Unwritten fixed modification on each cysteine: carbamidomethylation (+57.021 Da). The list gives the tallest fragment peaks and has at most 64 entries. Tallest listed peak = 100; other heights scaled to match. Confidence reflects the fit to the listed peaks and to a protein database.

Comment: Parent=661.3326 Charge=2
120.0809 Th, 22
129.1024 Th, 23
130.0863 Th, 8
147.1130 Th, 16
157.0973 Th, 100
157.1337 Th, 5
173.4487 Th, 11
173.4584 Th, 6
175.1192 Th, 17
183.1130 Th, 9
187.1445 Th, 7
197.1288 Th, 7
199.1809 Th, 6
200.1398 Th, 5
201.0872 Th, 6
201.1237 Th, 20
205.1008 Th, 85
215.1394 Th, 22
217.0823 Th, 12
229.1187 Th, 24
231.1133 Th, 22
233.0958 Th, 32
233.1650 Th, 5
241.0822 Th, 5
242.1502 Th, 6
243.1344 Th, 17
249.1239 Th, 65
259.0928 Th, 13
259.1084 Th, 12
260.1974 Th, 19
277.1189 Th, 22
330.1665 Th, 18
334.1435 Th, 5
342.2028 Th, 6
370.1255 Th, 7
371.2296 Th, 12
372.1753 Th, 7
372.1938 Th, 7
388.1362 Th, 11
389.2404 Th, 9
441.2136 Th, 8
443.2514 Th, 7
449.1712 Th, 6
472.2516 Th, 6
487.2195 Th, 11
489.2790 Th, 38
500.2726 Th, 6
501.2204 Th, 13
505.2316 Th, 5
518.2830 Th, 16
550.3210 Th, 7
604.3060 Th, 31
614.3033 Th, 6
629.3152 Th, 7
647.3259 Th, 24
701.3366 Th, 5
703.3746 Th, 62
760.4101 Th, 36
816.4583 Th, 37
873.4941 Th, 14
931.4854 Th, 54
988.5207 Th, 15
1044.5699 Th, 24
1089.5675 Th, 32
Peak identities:
mz,ion
129.10,y1-H2O
130.09,y1-NH3
147.11,y1
205.10,a2
233.10,b2
260.20,y2
330.17,int. TDI
334.14,b3
342.20,int. DII
370.13,int. EEE-H2O
371.23,y3-H2O
372.18,int. IEE
372.19,y6-NH3++
388.14,int. EEE
389.24,y3
443.25,int. TDII
449.17,b4
500.27,y4-H2O
501.22,int. IEEE
518.28,y4
629.32,y5-H2O
647.33,y5
760.41,y6
873.49,y7
988.52,y8
1089.57,y9
Proposed peptide: TMTDIIEEELK
ID confidence: near certain
Modifications: none; Formula: C56H96N12O22S; Theoretical neutral mass: 1320.6483 Da; Precursor mass error: +1.8 ppm; Explained intensity: 37%; Protein match: Glycerol-3-phosphate dehydrogenase [NAD(P)+] (gpsA, Q8RF18); Observed mass: 1320.651 Da; Order not shown by the fragments: T1-M2
Apparently also in the isolation window: EFLDIVDNSIR (2+, m/z 660.84): y1 175.12, b2 277.12, y4 489.28, b4 505.23, y5 604.31, y6 703.37, y7 816.46, y8 931.49, y9 1044.57

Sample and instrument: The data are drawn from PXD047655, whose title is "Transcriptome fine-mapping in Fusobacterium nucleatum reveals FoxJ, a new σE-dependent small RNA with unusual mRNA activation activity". The sample analysed here came from Fusobacterium nucleatum subsp. nucleatum ATCC 23726. The proteins had been digested by trypsin. Measured on Orbitrap Fusion (HCD).